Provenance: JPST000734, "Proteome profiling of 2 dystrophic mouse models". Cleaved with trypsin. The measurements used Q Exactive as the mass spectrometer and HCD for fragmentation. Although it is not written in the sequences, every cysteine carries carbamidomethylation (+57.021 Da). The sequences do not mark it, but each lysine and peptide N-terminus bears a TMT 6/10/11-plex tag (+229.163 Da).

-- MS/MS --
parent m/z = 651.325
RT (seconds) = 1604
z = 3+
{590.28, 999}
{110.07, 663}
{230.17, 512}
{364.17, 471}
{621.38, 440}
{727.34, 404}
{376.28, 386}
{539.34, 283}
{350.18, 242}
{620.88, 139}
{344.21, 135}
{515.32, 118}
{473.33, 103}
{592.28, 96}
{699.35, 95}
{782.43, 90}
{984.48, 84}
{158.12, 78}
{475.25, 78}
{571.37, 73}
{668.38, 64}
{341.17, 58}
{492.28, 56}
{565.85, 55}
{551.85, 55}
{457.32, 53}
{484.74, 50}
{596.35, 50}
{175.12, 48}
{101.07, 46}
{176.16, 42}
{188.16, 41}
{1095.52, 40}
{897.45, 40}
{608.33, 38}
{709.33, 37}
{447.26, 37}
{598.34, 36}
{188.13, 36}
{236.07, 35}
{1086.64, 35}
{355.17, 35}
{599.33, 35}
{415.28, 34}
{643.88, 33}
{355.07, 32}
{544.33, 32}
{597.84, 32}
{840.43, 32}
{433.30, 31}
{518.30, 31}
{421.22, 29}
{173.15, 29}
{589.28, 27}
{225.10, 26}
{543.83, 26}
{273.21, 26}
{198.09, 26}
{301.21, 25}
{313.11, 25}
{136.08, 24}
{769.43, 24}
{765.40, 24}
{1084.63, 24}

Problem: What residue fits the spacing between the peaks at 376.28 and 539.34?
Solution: Taking the difference yields 163.06, in agreement with tyrosine (Y), residue mass 163.06.

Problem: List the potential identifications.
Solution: NMN[Deamidated]HIQSDNEYK [very high]

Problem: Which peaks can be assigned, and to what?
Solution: 101.07: Imm-Q; 110.07: Imm-H; 136.08: Imm-Y; 230.17: intact tag; 344.21: b1+; 355.17: b4-H2O++; 364.17: b4++; 376.28: y1+; 447.26: a2+; 475.25: b2+; 484.74: b6++; 539.34: y2+; 590.28: b3+; 668.38: y3+; 699.35: a4+; 709.33: b4-H2O+; 727.34: b4+; 765.40: y4-NH3+; 782.43: y4+; 840.43: b5+; 897.45: y5+; 984.48: y6+; 1095.52: y7-NH3+